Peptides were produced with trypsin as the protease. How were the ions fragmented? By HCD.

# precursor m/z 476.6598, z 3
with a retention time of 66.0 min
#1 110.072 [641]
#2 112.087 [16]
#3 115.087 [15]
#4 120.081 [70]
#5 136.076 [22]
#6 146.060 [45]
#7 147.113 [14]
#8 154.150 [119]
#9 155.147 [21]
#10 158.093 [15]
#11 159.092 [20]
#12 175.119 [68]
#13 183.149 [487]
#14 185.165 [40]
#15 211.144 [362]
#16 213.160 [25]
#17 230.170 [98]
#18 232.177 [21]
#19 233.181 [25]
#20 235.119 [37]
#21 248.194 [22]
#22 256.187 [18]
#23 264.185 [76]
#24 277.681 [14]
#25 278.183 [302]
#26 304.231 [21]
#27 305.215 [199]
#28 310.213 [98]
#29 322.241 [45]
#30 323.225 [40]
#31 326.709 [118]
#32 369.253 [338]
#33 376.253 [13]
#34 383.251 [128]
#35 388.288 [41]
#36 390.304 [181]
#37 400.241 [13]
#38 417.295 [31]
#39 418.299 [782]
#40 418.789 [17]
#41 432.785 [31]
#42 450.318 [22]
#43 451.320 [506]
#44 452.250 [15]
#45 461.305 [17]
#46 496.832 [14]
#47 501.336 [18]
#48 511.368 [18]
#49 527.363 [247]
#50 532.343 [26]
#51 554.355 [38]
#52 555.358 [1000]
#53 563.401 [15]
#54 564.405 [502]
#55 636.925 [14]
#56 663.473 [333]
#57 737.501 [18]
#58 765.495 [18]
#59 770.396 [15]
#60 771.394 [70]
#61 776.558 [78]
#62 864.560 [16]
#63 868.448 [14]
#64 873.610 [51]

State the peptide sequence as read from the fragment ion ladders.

Neutral mass 1426.958 Da (precursor m/z 476.6598, 3+).

y series read C-terminus first; origin at water plus a proton (19.018):
y1 451.320: +432.302 = K(+304.21)
y2 564.405: +113.085 = L/I
y3 663.473: +99.068 = V
y4 776.558: +113.085 = L/I
y5 873.610: +97.052 = P
MH+ - last y ion: 554.35 = a gap (could be H + L/I, after taking off the terminal +304.21, in either order)

Beginning at a proton (1.007), read the b ions from the N-terminus:
b1 418.299: +417.292 = L/I with the terminal +304.21
b2 555.358: +137.059 = H
b4 765.495: +210.137 = a gap (could be L/I + P, in either order)
b5 864.560: +99.065 = V
What remains between the final b ion and the whole peptide (MH+, less water)? 545.39 = a gap (could be K(+304.21) + L/I, in either order)

[TMTpro]-LHPLVIK[TMTpro] is the matched peptide, and its calculated mass is 1426.952 Da. Telling L from I takes more than these masses.

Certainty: confident
Annotated peaks:
- y(1), 451.320
- y(2), 564.405
- y(3), 663.473
- y(4), 776.558
- y(5), 873.610
- b(1), 418.299
- b(2), 555.358
- b(2)(2+), 278.183
- b(3)(2+), 326.709
- b(4), 765.495
- b(4)(2+), 383.251
- b(5), 864.560
- b(5)(2+), 432.785
- a(1), 390.304
- a(2), 527.363
- a(4), 737.501
- int(PL-CO), 183.149
- int(LV-CO), 185.165
- int(PL), 211.144
- int(LV), 213.160
- int(HP), 235.119
- int(PLV), 310.213
- imm H, 110.072
- whole tag, 305.215